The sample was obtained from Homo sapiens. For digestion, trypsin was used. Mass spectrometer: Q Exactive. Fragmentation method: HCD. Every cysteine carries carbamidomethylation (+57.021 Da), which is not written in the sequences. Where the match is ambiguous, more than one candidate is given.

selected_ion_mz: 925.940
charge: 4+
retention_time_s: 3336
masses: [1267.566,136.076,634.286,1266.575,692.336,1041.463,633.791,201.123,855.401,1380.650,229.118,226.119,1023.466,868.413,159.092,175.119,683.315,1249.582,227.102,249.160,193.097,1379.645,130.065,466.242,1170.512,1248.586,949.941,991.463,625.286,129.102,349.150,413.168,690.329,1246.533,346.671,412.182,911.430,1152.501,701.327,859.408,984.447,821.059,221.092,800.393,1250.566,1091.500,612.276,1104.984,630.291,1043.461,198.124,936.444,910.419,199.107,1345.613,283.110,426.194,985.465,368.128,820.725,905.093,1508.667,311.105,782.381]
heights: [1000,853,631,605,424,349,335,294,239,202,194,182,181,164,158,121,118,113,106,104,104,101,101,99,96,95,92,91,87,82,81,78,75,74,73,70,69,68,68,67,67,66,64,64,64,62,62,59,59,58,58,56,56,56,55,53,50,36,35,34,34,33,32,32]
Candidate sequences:
- VEGGTWAVYERPN(+0.98)FAGYM(+15.99)YILPQGEYPEYQR, probability 85%
- VEGGTWAVYER(+0.98)PNFAGYM(+15.99)YILPQGEYPEYQR, probability 5%
The site of the modification is ambiguous.
Modifications: deamidation on N13 and oxidation on M18; Protein: Gamma-crystallin S (CRYGS, P22914); Organism: Homo sapiens; Order taken from the database: V1-E2, G3-W6, Y9-R11, P12-G16, P22-Q23, P27-E28, Y29-Q30
Marked peaks (first sequence): y_1 +R at 175.119 | y_3 +YQ at 466.242 | y_5 +PE at 692.336 | y_5^2 at 346.671 | y_6 +Y at 855.401 | y_7 +E at 984.447 | y_8 +G at 1041.463 | y_10 +PQ at 1266.575 | y_10^2 at 633.791 | y_11 +L at 1379.645 | y_11^2 at 690.329 | b_2 +VE at 229.118 | b_6 at 630.291 | b_7 +A at 701.327 | b_8 +V at 800.393 | b_11 +YER at 1248.586 | b_16^2 at 868.413 | b_17^2 +Y at 949.941 | b_18^2 +M(+15.99) at 1023.466 | b_19^2 +Y at 1104.984 | y_9-NH3 at 1152.501 | y_10-NH3^2 at 625.286 | b_5-H2O at 426.194 | b_6-H2O at 612.276 | b_7-H2O at 683.315 | b_8-H2O at 782.381 | b_16-H2O^2 at 859.408 | a_2 at 201.123 | internal-GY-CO at 193.097 | internal-PQ-CO at 198.124 | internal-PE-CO at 199.107 | internal-GY at 221.092 | internal-PQ at 226.119 | internal-PE at 227.102 | internal-YM(+15.99)-CO at 283.110 | internal-YM(+15.99) at 311.105 | internal-GYM(+15.99) at 368.128 | internal-PQGE at 412.182 | imm Y at 136.076 | imm W at 159.092 | b_11 isotope at 1249.582